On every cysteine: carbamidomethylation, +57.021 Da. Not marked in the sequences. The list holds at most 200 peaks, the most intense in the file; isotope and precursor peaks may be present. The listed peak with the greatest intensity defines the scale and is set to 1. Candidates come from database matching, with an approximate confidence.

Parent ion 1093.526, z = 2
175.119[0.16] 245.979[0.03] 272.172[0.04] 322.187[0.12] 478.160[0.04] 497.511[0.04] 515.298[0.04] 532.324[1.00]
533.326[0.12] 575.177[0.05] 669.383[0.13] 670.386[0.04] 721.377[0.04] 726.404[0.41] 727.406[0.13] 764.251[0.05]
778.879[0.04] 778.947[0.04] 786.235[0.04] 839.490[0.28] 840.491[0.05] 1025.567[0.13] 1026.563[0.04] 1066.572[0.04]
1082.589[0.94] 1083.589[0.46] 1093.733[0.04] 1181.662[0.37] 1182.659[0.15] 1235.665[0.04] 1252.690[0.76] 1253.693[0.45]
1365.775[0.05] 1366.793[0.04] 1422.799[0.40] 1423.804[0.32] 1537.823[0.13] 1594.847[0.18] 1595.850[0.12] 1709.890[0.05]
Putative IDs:
1. AGSM[Oxidation]DNGDGIAVGWLGHPIFR [99%]
Mods: oxidation on M4; Molecular formula: C96H144N28O29S; Share of listed intensity explained: 94%; Bonds covered: 15 of 20; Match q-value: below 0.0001; Protein: Photosystem II CP47 reaction center protein (psbB, A0A1D8DAV3); Residues: 332-352; Species: Cajanus cajan; Neutral mass: 2185.037 Da; Order not fixed by the main ion series: A1-D5, P18-I19
Peak identities:
- 175.119: y1
- 322.187: y2
- 532.324: y4
- 669.383: y5
- 726.404: y6
- 839.490: y7
- 1025.567: y8
- 1082.589: y9
- 1181.662: y10
- 1252.690: y11
- 1365.775: y12
- 1422.799: y13
- 1537.823: y14
- 1594.847: y15
- 478.160: b5
- 764.251: b8
- 515.298: y4-NH3
- 1235.665: y11-NH3
- 575.177: b6-NH3
- 533.326: y4 isotope
- 670.386: y5 isotope
- 727.406: y6 isotope
- 840.491: y7 isotope
- 1026.563: y8 isotope
- 1083.589: y9 isotope
- 1182.659: y10 isotope
- 1253.693: y11 isotope
- 1423.804: y13 isotope
- 1595.850: y15 isotope

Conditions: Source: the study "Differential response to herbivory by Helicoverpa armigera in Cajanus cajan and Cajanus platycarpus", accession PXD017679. Sample from Cajanus cajan. The sample: material: leaf. Protease: trypsin. Acquired on Q Exactive HF.